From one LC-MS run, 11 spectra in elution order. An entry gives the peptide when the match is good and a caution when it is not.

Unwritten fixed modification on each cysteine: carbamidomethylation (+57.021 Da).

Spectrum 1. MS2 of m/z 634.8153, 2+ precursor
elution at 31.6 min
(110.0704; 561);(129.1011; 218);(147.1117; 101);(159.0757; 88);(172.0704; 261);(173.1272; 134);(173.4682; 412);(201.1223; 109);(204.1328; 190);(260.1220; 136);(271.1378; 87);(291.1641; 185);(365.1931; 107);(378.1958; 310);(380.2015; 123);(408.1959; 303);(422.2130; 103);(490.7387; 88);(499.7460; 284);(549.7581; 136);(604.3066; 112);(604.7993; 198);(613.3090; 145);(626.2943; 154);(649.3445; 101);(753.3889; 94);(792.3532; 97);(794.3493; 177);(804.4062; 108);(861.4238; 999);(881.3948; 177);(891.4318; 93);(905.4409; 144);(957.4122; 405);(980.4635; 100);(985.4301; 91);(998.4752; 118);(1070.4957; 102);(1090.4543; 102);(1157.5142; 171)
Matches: no reliable match

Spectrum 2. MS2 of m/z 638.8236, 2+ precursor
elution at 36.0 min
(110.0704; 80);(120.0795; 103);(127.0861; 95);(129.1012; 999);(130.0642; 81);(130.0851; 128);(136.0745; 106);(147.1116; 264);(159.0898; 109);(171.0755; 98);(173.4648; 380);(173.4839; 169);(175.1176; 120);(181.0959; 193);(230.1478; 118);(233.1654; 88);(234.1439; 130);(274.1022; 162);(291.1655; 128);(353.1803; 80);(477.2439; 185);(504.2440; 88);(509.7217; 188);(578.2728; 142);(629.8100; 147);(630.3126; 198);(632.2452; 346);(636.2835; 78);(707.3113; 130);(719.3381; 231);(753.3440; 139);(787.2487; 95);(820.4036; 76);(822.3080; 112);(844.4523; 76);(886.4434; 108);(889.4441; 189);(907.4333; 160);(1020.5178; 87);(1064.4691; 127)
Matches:
* QQLSELGSESAK (prob. 90%)
Error: +1.6 ppm | Bond coverage: 5 of 11
Explained peaks: 147.1116 y1, 578.2728 y6, 820.4036 y8, 907.4333 y9, 1020.5178 y10, 129.1012 y1-H2O, 130.0851 y1-NH3, 353.1803 b3-NH3, 629.8100 p-H2O++, 630.3126 p-NH3++

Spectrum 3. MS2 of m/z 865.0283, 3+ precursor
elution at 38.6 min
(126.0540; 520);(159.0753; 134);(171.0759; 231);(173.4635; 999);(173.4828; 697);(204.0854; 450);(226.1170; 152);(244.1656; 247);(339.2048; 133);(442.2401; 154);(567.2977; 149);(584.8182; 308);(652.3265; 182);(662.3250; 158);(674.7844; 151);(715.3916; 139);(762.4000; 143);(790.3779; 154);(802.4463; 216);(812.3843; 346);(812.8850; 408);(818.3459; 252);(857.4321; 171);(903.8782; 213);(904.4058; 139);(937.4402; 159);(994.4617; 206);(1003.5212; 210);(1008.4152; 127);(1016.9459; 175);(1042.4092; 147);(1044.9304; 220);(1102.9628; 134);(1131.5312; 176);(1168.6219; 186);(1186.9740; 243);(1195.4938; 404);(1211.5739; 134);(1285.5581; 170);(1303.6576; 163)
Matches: unassigned

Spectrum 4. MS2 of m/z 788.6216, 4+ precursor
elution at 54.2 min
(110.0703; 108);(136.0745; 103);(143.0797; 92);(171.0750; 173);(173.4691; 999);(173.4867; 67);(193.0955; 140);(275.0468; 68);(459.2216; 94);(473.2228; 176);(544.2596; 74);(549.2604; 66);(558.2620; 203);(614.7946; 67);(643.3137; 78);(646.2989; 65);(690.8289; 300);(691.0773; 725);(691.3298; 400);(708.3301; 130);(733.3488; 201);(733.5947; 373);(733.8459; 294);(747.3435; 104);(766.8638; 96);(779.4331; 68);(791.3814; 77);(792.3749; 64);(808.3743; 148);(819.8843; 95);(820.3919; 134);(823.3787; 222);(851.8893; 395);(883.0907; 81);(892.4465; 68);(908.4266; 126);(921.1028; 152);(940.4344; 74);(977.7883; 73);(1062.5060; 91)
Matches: no confident match

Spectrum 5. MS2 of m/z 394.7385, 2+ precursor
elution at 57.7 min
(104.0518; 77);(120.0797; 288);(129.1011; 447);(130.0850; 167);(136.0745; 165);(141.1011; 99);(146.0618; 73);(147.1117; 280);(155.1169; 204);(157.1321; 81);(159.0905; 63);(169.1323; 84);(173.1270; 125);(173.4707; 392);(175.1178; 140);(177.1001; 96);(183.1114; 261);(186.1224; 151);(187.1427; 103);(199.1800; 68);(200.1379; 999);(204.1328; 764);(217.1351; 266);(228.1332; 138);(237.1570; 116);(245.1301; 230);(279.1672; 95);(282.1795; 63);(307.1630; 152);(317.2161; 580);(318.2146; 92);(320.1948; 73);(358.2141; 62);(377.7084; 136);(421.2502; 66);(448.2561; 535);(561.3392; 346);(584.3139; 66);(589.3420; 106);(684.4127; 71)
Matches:
* NLLMLGK (prob. 90%)
Error: -0.2 ppm | Bond coverage: 5 of 6
Explained peaks: 147.1117 y1, 204.1328 y2, 317.2161 y3, 448.2561 y4, 561.3392 y5, 228.1332 b2, 129.1011 y1-H2O, 130.0850 y1-NH3, 186.1224 y2-H2O, 200.1379 a2, 217.1351 int(LM-CO), 245.1301 int(LM), 358.2141 int(LLM), 104.0518 imm. M

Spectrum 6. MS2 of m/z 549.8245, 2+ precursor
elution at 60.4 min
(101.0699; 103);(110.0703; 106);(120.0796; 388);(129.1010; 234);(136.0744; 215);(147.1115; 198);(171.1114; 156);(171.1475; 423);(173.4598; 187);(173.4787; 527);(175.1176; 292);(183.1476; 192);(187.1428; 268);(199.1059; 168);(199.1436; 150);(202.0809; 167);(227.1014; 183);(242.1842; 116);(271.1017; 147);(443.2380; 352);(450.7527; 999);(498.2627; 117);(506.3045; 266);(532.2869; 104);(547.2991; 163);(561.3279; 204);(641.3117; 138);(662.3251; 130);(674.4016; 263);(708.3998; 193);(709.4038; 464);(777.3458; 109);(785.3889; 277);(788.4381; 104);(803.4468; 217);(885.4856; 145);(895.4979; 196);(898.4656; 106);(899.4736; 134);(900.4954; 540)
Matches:
* VVPELTEALK (prob. 95%)
Error: +1.1 ppm | Bond coverage: 5 of 9
Explained peaks: 147.1115 y1, 561.3279 y5, 674.4016 y6, 803.4468 y7, 900.4954 y8, 450.7527 y8++, 199.1436 b2, 129.1010 y1-H2O, 242.1842 y2-H2O, 171.1475 a2, 641.3117 int(PELTEA)

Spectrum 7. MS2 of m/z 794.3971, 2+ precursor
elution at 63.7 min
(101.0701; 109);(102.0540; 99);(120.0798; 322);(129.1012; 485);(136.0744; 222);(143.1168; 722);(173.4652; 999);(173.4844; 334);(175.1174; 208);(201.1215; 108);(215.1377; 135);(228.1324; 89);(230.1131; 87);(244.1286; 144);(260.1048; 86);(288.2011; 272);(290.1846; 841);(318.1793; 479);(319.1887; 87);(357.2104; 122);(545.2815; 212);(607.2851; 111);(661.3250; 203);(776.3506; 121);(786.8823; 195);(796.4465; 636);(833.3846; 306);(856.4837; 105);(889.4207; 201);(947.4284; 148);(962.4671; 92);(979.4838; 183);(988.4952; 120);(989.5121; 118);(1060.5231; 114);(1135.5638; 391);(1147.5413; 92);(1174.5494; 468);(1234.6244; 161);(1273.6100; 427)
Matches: no reliable match

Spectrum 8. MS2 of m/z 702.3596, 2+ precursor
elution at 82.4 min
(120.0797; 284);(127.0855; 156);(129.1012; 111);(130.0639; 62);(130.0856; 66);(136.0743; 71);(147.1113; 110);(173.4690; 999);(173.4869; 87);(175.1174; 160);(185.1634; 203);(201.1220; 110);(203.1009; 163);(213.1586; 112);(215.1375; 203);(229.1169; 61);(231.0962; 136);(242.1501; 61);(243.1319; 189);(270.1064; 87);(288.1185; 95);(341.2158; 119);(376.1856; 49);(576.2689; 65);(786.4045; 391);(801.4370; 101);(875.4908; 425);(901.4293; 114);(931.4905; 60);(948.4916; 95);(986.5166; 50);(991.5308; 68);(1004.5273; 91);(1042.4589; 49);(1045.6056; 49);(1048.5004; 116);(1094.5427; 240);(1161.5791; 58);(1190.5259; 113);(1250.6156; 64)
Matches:
* ELLFDPLGTNER (prob. 95%)
Error: -3.3 ppm | Bond coverage: 7 of 11 | Species: Labeo rohita
Explained peaks: 175.1174 y1, 576.2689 y5, 786.4045 y7, 901.4293 y8, 1048.5004 y9, 1161.5791 y10, 243.1319 b2, 986.5166 b9, 215.1375 a2, 376.1856 int(LFD), 120.0797 imm. F

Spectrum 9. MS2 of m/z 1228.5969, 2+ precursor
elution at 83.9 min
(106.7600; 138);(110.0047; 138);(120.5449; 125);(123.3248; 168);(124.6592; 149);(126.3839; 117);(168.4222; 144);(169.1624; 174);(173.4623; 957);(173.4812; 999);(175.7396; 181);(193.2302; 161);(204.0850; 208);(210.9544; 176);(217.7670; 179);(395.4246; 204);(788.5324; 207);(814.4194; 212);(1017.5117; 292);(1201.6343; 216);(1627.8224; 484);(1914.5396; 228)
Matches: not identified

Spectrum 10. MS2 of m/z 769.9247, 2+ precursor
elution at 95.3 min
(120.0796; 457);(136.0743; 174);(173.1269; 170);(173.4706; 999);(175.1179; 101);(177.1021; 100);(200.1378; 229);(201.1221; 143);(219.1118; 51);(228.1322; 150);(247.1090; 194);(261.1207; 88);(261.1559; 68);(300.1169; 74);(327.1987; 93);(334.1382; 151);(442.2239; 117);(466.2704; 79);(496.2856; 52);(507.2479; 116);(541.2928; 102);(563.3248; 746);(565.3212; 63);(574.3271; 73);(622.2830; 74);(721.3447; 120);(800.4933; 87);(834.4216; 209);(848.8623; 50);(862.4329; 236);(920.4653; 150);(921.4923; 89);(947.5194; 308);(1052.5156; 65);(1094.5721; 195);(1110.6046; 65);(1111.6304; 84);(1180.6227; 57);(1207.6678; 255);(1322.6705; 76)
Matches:
* SLMPYFLLTQAVR (prob. 80%)
Explained peaks: 175.1179 y1, 574.3271 y5, 800.4933 y7, 1207.6678 y10, 201.1221 b2, 834.4216 b7-H2O, 173.1269 a2, 120.0796 imm. F, 136.0743 imm. Y
Looks chimeric with: FADLFILVDSSASR, 2+, precursor 770.91. Ions: 219.1118 b2, 334.1382 b3, 507.2479 y5, 721.3447 y7, 1094.5721 y10

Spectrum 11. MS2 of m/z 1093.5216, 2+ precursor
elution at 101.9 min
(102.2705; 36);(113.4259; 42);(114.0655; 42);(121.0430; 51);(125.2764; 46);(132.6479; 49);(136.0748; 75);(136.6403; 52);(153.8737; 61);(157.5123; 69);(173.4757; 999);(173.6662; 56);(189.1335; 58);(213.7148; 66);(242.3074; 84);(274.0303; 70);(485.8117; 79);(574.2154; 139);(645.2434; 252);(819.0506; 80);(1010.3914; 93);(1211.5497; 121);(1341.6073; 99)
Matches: unassigned

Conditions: Species sampled: Labeo rohita. The sample: material: intestine tissue; treatment: vehicle (PBS injection); time: 48 hours post infection. For digestion, trypsin was used. Mass spectrometer Orbitrap Fusion, fragmentation HCD.